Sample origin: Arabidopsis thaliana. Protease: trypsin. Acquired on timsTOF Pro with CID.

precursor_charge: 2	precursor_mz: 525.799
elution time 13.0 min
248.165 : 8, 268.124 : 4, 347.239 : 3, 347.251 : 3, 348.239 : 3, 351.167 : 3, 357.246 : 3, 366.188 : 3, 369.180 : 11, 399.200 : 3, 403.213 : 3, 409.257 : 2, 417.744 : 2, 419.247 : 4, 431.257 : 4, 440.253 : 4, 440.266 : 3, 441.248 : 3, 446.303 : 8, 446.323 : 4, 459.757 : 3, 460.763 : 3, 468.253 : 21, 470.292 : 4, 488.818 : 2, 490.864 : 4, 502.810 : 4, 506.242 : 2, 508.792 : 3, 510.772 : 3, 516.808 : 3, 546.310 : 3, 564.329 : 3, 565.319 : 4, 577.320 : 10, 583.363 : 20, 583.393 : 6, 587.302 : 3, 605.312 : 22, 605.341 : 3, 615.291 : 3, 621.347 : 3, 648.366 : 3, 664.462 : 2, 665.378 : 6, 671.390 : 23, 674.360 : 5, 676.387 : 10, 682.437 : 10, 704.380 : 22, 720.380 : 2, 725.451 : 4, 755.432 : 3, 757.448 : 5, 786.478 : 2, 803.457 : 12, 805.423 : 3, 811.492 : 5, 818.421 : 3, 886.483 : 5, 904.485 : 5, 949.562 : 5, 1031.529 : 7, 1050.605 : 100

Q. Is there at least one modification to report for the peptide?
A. Affirmative: cyclisation to pyroglutamate on the N-terminus.

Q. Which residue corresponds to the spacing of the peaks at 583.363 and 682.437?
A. The residue mass of valine (V) is 99.068, which matches the gap of 99.074.

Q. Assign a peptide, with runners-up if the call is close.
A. (pyro)-QKEVHVVTK
Confidence: 99%

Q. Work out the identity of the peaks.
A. 248.17 (y2); 347.24 (y3); 351.17 (b3-18); 369.18 (b3); 440.25 (a4); 446.30 (y4); 468.25 (b4); 470.29 (y8^2); 516.81 (parent-18^2); 577.32 (a5); 583.36 (y5); 587.30 (b5-18); 605.31 (b5); 676.39 (a6); 682.44 (y6); 704.38 (b6); 803.46 (b7); 811.49 (y7); 886.48 (b8-18); 904.49 (b8); 1050.61 (parent)

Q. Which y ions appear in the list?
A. y2, y3, y4, y5, y6, y7 and y8.

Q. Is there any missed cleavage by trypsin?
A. Yes, 1: after K2.

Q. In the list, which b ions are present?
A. b3, b4, b5, b6, b7 and b8.